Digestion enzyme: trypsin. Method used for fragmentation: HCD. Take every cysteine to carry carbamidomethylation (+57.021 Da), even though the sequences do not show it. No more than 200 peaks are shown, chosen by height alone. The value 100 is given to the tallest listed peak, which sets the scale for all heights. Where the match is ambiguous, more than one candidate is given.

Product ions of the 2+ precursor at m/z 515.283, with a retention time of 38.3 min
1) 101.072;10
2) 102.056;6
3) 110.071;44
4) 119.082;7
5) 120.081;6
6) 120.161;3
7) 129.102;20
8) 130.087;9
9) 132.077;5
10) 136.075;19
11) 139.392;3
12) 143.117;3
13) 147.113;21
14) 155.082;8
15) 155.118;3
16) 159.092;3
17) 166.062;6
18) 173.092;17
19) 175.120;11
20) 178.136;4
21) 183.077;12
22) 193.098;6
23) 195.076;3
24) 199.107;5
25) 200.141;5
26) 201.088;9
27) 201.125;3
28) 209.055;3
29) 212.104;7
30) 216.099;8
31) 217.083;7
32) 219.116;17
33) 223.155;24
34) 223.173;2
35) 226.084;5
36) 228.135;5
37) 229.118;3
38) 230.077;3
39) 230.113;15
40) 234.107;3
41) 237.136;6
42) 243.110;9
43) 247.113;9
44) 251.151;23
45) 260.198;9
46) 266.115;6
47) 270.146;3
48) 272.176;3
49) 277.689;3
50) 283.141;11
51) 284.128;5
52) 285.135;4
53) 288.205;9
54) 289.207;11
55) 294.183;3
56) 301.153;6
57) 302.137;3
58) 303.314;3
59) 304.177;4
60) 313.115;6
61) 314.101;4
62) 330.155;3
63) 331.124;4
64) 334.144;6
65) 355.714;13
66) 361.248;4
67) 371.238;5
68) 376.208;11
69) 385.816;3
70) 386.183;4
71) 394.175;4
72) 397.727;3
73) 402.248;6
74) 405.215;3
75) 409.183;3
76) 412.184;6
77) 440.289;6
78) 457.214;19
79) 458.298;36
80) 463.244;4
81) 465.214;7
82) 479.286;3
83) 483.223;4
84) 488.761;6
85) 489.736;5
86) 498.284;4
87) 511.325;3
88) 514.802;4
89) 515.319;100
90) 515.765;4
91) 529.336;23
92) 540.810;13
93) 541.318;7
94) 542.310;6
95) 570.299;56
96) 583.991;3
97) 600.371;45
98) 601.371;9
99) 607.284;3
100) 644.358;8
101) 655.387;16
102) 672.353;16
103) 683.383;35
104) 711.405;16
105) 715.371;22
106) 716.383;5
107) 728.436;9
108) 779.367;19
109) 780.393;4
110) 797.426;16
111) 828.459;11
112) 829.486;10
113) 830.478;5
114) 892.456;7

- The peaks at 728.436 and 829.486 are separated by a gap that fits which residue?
  That is a gap of 101.050, so it matches threonine (T) (residue mass 101.048).

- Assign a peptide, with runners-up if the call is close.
  EATQAAPTIK
Estimated confidence: 99%

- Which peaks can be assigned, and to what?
  600.371 y6; 458.298 y4; 529.336 y5; 147.113 y1; 129.102 y1-H2O; 173.092 a2; 711.405 y7-NH3; 355.714 y7-H2O(2+); 183.077 b2-H2O; 283.141 internal-ATQ-H2O; 829.486 y8; 101.072 imm. Q; 130.087 y1-NH3; 728.436 y7; 201.088 b2; 260.198 y2; 601.371 y6 M+1; 412.184 b4-H2O; 301.153 internal-ATQ; 440.289 y4-H2O; 102.056 a1; 284.128 b3-H2O; 483.223 b5-H2O; 361.248 y3; 302.137 b3; 511.325 y5-H2O; 270.146 internal-APT

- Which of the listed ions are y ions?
  y1, y2, y3, y4, y5, y6, y7 and y8.